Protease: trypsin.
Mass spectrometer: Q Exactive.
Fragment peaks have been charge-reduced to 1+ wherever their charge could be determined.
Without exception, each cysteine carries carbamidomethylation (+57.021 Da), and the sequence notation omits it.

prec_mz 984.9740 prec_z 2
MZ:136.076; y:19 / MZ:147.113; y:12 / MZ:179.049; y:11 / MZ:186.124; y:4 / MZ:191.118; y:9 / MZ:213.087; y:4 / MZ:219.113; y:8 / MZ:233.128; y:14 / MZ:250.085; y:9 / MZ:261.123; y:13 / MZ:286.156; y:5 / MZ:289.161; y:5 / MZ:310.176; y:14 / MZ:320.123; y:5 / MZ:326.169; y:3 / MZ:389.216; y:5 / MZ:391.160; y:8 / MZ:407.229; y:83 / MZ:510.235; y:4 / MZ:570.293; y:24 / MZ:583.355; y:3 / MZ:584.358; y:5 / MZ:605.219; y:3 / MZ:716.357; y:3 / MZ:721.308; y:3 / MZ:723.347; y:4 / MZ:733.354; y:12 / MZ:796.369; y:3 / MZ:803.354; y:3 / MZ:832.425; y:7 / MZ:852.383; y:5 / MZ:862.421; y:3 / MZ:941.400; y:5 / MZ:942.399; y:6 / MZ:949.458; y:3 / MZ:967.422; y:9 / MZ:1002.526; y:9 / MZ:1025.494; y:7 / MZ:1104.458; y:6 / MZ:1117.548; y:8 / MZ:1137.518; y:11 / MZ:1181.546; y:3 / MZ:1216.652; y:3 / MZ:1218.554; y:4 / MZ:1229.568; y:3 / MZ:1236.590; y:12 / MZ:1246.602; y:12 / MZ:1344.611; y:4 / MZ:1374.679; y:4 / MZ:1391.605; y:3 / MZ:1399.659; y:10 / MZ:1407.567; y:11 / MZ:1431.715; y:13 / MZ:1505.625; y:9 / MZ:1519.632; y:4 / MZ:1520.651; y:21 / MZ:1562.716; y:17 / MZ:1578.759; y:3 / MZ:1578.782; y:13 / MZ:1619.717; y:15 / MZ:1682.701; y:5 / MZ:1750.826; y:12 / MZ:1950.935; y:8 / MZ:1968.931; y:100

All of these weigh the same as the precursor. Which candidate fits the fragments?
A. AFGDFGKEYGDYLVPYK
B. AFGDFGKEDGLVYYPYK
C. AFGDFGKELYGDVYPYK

Option B, AFGDFGKEDGLVYYPYK.

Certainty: 99%
Identified fragments: 136.08 immonium Y, 147.11 y1, 186.12 int. GK, 191.12 a2, 219.11 b2, 233.13 int. YP-CO, 261.12 int. YP, 310.18 y2, 320.12 int. FGD, 389.22 y3-H2O, 391.16 b4, 407.23 y3, 570.29 y4, 716.36 y12++, 723.35 b7, 733.35 y5, 832.43 y6, 852.38 b8, 949.46 y16++, 967.42 b9, 1002.53 y8, 1117.55 y9, 1137.52 b11, 1229.57 y10-NH3, 1236.59 b12, 1246.60 y10, 1374.68 y11, 1399.66 b13, 1431.72 y12, 1562.72 b14, 1578.78 y13, 1750.83 y15, 1968.93 precursor